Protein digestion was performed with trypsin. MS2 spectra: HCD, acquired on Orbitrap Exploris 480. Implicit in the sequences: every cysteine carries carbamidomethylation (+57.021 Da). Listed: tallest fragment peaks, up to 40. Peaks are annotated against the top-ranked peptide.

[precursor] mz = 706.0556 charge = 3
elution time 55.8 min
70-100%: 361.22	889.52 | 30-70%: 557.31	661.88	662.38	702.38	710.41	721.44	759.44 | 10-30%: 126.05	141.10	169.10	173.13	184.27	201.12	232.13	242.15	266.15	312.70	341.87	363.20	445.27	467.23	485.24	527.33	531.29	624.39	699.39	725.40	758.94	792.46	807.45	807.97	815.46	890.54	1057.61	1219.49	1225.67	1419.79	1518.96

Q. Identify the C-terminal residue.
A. Arginine [R].

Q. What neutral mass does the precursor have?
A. The neutral mass is 2115.145 Da, from (m/z − 1.00728) × 3.

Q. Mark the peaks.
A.
mz,ion
527.33,y5
624.39,y6 +P
312.70,y6²⁺
721.44,y7 +P
361.22,y7²⁺
792.46,y8 +A
889.52,y9 +P
445.27,y9²⁺
1057.61,y11 +PA
661.88,y14²⁺ +PPA
1419.79,y15 +P
710.41,y15²⁺
758.94,y16²⁺ +P
807.45,y17²⁺ +P
201.12,b2 +SL
485.24,b5-H2O
173.13,a2
141.10,internal-PA-CO
169.10,internal-PA
266.15,internal-PPA
363.20,internal-PPPA
531.29,internal-PPPAPA
557.31,internal-PPPPPA
662.38,y14²⁺ iso1

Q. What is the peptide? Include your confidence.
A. SLNSTPPPPPAPAPAPPPALAR
Assignment confidence: 99%

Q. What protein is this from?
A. Epidermal growth factor receptor kinase substrate 8-like protein 1 (EPS8L1, Q8TE68), residues 549 to 570.

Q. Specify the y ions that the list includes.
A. y5, y6, y7, y8, y9, y11, y14, y15, y16 and y17.